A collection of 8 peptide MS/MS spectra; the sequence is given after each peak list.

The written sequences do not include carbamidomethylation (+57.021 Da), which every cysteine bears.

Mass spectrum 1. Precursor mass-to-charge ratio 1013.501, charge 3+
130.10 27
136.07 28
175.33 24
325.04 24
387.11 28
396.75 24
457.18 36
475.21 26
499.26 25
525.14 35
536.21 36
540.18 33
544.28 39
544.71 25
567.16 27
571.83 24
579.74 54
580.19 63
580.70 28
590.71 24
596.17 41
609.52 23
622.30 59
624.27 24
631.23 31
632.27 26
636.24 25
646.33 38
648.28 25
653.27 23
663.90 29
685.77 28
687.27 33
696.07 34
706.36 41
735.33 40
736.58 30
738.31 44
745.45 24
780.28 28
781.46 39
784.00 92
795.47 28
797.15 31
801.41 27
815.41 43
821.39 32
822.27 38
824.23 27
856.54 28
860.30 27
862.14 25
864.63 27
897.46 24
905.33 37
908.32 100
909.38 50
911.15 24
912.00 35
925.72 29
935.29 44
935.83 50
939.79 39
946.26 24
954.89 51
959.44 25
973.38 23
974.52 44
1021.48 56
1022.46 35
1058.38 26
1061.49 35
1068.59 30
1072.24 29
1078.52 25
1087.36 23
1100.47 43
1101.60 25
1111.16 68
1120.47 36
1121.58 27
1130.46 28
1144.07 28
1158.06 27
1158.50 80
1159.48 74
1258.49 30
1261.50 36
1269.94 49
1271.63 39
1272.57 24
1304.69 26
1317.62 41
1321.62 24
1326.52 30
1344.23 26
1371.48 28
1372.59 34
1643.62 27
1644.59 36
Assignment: TFTGHSGWVNAIVVTSGGM(+15.99)VISGSSDNTLK
Confidence: probable, 90%
PTMs: oxidation on M19
Matched intensity: 26%
Bond coverage: 12 of 29
Measured neutral mass: 3037.481 Da
Peak identities:
130.10 → y1-NH3
475.21 → y4
544.71 → b10^2+
579.74 → b11^2+
631.23 → b6
636.24 → b12^2+
685.77 → b13^2+
735.33 → y15^2+ or b14^2+
821.39 → y8
897.46 → y27^3+
908.32 → y9
909.38 → y9 isotope
973.38 → b9
1021.48 → y10
1022.46 → y10 isotope
1087.36 → b10
1120.47 → y11
1121.58 → y11 isotope
1130.46 → a11
1158.50 → b11
1159.48 → b11 isotope
1271.63 → b12
1272.57 → b12 isotope

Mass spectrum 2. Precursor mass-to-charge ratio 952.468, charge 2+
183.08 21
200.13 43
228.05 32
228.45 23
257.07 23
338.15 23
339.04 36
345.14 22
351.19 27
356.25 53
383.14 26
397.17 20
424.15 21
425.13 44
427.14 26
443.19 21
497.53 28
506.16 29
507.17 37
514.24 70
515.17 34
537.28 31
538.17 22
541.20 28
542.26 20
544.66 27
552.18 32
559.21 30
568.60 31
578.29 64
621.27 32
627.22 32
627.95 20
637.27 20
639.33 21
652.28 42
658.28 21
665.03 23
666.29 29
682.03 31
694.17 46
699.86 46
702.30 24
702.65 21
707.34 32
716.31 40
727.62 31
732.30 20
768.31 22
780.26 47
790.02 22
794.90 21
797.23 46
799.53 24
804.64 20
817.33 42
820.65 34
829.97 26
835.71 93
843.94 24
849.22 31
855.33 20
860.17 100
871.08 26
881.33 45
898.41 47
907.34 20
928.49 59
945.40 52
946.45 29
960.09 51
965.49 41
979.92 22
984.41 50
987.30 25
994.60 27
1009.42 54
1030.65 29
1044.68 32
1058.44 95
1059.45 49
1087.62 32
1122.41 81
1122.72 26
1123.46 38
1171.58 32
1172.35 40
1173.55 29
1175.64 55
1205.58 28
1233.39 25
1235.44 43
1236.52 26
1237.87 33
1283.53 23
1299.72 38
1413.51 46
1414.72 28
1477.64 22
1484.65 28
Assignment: VQQANQILQTSDAAM(+15.99)NR
Confidence: confident, 99%
PTMs: oxidation on M15
Matched intensity: 20%
Bond coverage: 11 of 16
Measured neutral mass: 1902.921 Da
Peak identities:
200.13 → a2
228.05 → b2
338.15 → b3-H2O
339.04 → b3-NH3
356.25 → b3
427.14 → b4
507.17 → y4
541.20 → b5
578.29 → y5
652.28 → b6-NH3
780.26 → y7
881.33 → y8
1009.42 → y9
1122.41 → y10
1235.44 → y11
1236.52 → y11 isotope
1477.64 → y13

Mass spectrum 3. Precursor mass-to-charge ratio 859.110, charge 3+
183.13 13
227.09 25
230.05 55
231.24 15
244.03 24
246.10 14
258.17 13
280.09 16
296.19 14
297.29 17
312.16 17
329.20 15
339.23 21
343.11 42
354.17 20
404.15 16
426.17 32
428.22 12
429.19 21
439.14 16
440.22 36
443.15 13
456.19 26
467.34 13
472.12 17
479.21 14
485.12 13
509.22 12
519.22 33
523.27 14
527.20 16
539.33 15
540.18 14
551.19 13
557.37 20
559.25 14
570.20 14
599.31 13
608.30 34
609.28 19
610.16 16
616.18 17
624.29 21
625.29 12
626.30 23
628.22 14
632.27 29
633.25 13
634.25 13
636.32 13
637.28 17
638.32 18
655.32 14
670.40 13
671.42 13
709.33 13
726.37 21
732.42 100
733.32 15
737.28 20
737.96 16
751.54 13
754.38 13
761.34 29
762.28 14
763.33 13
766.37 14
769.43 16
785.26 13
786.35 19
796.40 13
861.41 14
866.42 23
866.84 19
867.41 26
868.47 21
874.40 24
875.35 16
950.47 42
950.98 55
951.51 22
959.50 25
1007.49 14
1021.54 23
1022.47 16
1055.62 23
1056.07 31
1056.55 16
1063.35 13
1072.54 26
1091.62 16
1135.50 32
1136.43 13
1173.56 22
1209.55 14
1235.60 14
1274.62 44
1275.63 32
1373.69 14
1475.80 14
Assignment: DNLESLIDQVLTVNFLELDQEK
Confidence: confident, 99%
PTMs: none
Matched intensity: 20%
Bond coverage: 11 of 21
Measured neutral mass: 2574.308 Da
Peak identities:
230.05 → b2
343.11 → b3
404.15 → y3
472.12 → b4
519.22 → y4
559.25 → b5
632.27 → y5
633.25 → y5 isotope
761.34 → y6
762.28 → y6 isotope
874.40 → y7
875.35 → y7 isotope
1021.54 → y8
1022.47 → y8 isotope
1135.50 → y9
1136.43 → y9 isotope
1173.56 → y20^2+

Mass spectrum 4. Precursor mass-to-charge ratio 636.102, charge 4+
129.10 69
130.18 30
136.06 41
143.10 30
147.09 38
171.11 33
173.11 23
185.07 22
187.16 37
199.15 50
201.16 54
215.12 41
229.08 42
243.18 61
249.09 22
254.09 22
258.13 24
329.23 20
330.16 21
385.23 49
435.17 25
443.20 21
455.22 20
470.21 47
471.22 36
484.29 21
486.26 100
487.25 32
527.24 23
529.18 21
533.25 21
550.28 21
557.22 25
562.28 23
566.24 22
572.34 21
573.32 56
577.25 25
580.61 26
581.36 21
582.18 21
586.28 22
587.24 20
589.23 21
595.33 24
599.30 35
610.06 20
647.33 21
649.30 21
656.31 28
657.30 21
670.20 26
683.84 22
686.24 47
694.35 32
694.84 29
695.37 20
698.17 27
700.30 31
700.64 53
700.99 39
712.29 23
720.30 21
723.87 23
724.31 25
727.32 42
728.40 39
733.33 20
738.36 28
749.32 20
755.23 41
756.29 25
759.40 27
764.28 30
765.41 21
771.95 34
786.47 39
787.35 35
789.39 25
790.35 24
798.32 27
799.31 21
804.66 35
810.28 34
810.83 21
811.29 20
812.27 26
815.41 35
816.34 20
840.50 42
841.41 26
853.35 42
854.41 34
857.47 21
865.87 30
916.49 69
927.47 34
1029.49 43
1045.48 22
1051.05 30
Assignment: GEVIGINTAIRADAMGIGFAIPINK
Confidence: probable, 90%
PTMs: none
Matched intensity: 9%
Bond coverage: 3 of 24
Measured neutral mass: 2540.379 Da
Peak identities:
129.10 → y1-H2O
147.09 → y1
187.16 → b2
243.18 → y2-H2O
258.13 → a3
1029.49 → y10

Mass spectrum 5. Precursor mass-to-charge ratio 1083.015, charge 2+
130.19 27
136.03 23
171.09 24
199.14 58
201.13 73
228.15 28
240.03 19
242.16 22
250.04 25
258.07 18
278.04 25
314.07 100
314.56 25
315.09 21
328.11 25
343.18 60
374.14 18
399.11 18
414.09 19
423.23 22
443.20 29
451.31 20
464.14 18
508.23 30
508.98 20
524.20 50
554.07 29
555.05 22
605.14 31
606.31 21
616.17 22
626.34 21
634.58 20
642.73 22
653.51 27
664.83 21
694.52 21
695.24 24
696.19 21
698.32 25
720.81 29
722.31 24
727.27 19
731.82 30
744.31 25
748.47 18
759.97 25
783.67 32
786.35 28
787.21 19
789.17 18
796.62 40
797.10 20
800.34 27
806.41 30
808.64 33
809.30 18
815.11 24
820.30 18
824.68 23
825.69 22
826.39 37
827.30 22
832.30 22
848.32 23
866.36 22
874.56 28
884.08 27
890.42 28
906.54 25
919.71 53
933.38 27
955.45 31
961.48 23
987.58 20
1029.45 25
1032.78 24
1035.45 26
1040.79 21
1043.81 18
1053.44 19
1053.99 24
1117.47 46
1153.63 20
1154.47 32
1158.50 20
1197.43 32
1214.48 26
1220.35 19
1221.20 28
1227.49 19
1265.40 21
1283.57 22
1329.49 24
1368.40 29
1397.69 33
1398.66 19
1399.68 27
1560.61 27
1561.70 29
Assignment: VVDINYDQTYQQQM(+15.99)YLK
Confidence: probable, 90%
PTMs: oxidation on M14
Matched intensity: 18%
Bond coverage: 7 of 16
Measured neutral mass: 2164.015 Da
Peak identities:
136.03 → Imm-Y
171.09 → a2
199.14 → b2
242.16 → y2-H2O
314.07 → b3
423.23 → y3
524.20 → b5-NH3
698.32 → y5
731.82 → y11^2+
809.30 → y6-NH3
826.39 → y6
827.30 → y6 isotope
1117.47 → y8

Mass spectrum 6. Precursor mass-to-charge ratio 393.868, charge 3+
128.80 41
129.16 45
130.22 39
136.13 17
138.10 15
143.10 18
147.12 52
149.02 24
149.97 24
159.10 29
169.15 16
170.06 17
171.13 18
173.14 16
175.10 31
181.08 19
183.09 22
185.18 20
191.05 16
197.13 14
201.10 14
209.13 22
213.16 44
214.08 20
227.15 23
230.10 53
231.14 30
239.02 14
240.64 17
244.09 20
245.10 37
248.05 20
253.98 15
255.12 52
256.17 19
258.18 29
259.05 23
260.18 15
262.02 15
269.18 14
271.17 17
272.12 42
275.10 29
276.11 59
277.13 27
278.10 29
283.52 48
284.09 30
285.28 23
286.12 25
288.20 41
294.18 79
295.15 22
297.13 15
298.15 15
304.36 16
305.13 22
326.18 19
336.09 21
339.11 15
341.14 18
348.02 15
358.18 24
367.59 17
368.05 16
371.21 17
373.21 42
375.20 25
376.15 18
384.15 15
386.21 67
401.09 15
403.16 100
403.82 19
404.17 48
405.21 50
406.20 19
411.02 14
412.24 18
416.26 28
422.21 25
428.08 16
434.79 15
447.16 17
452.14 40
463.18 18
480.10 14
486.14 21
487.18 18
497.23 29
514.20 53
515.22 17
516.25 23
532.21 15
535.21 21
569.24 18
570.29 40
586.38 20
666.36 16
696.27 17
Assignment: DRNQPFQFK
Confidence: confident, 99%
PTMs: none
Matched intensity: 17%
Bond coverage: 7 of 8
Measured neutral mass: 1178.582 Da
Peak identities:
147.12 → y1
255.12 → b2-NH3
272.12 → b2
294.18 → y2
358.18 → a3
386.21 → b3
422.21 → y3
514.20 → b4
515.22 → b4 isotope
569.24 → y4
666.36 → y5

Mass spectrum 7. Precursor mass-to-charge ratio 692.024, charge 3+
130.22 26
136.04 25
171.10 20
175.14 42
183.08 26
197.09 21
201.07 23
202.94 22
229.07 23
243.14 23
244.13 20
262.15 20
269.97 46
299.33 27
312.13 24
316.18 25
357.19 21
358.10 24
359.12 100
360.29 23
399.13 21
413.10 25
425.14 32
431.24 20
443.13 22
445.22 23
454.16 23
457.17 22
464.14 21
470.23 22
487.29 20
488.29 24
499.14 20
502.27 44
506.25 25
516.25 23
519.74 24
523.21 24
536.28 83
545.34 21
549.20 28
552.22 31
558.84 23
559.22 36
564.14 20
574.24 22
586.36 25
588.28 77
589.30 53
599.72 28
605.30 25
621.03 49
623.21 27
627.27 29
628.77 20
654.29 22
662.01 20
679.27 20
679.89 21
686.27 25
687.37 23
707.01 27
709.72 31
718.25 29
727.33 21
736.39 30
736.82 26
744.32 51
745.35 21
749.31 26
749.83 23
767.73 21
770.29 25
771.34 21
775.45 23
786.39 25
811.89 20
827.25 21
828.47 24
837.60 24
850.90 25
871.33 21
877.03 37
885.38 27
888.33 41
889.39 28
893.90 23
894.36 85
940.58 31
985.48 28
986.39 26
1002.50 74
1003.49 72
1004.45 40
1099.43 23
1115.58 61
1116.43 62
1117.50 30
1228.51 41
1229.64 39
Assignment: SSIDSLNELINNWTKPSR
Confidence: confident, 99%
PTMs: none
Matched intensity: 26%
Bond coverage: 12 of 17
Measured neutral mass: 2073.050 Da
Peak identities:
175.14 → y1
262.15 → y2
359.12 → y3
360.29 → y3 isotope
470.23 → y4-NH3
487.29 → y4
588.28 → y5
679.27 → y11^2+
686.27 → prec-H2O^3+
736.39 → y12^2+
744.32 → b13^2+
888.33 → y7
889.39 → y7 isotope
894.36 → y15^2+
1002.50 → y8
1115.58 → y9
1228.51 → y10
1229.64 → y10 isotope

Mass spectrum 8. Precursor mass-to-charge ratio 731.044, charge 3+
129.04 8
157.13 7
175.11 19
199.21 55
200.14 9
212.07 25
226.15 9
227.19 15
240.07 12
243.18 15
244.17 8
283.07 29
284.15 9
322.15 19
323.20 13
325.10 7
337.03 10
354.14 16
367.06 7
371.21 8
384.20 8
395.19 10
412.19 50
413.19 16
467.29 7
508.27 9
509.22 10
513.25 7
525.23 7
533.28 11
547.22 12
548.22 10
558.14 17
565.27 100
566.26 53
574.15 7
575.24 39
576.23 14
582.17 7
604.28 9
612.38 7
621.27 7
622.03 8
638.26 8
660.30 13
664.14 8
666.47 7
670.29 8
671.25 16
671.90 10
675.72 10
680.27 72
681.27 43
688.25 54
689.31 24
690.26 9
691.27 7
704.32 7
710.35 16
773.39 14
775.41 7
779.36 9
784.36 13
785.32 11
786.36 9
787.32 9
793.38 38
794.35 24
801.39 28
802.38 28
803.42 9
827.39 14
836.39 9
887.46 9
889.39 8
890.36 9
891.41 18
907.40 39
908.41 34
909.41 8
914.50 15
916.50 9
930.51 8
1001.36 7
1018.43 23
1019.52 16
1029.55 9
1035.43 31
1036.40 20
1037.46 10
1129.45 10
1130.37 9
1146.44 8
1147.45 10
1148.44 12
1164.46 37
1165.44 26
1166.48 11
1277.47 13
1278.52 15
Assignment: ILPNAEYLIEQNLDGWFR
Confidence: confident, 99%
PTMs: none
Matched intensity: 43%
Bond coverage: 14 of 17
Measured neutral mass: 2190.110 Da
Peak identities:
157.13 → y1-H2O
175.11 → y1
199.21 → a2
227.19 → b2
283.07 → y4^2+
322.15 → y2
508.27 → y3
509.22 → b5
547.22 → y4-H2O
565.27 → y4
621.27 → b6-NH3
638.26 → b6
680.27 → y5
773.39 → a7
775.41 → y6-H2O
784.36 → b7-NH3
793.38 → y6
794.35 → y6 isotope
801.39 → b7
889.39 → y7-H2O
890.36 → y7-NH3
907.40 → y7
914.50 → b8
1018.43 → y8-NH3
1019.52 → y8-NH3 isotope
1035.43 → y8
1036.40 → y8 isotope
1147.45 → y9-NH3
1164.46 → y9
1165.44 → y9 isotope

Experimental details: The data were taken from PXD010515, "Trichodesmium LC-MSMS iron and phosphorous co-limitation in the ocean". The biological material was derived from Trichodesmium erythraeum IMS101. Recorded for this sample: strain: IMS101. Cleavage enzyme: trypsin. Run on Orbitrap Fusion. Fragment tolerance: 0.5 m/z.